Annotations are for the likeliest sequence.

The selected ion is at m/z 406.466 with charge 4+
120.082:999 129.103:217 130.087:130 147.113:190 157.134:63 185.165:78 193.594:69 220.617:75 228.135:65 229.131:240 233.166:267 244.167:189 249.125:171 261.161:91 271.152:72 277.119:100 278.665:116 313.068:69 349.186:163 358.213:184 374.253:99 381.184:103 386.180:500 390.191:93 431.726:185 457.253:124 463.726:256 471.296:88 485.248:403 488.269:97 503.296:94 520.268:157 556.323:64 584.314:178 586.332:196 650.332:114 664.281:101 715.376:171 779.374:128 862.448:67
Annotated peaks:
y1	147.113
y3	374.253
y4	503.296
y5	650.332
y6	779.374
y6^2	390.191
y7^2	463.726
y8^2	520.268
b3	386.180
b3^2	193.594
b4	485.248
b5	584.314
y1-18	129.103
y1-17	130.087
y5-64	586.332
y6-64	715.376
y6-18^2	381.184
y7-64	862.448
y7-64^2	431.726
y8-64^2	488.269
a4	457.253
a5	556.323
LF-28 internal	233.166
FE-28 internal	249.125
LF internal	261.161
NR internal	271.152
FE internal	277.119
Imm-F	120.082
Best hit: DNRVVLFEM(ox)EARK
Reliability: 0.99
Alternative assignments: none
Calculated mass: 1621.8246 Da
Bonds covered: 9 of 12
From protein: Copine-3 (CPNE3, O75131)
Observed mass: 1621.835 Da

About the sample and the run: Derived from Homo sapiens. Sample details: method: Q Exactive, LC-MS/MS. Protein cleavage by trypsin. Precursor fragmentation: HCD.